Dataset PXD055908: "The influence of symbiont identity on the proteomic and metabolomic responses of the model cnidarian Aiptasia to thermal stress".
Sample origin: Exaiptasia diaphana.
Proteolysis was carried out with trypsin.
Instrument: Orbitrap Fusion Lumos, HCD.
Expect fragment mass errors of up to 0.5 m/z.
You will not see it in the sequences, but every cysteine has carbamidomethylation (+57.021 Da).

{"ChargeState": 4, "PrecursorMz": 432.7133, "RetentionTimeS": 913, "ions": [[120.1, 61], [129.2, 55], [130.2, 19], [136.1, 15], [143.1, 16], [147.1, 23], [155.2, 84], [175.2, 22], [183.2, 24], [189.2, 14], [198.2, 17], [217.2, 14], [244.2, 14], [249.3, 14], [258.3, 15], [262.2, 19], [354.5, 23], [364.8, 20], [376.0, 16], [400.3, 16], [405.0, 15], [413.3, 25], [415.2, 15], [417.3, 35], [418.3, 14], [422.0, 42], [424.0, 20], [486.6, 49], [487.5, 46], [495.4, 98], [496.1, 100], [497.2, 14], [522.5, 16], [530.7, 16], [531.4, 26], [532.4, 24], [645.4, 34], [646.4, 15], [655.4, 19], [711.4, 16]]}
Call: VKDSLTSEEEGDYKK (confidence 60%); or something else (confidence 40%)
Precursor neutral mass: 1726.824 Da
Interpreted peaks:
- 129.2: y1-H2O
- 136.1: imm. Y
- 147.1: y1
- 495.4: b9 2+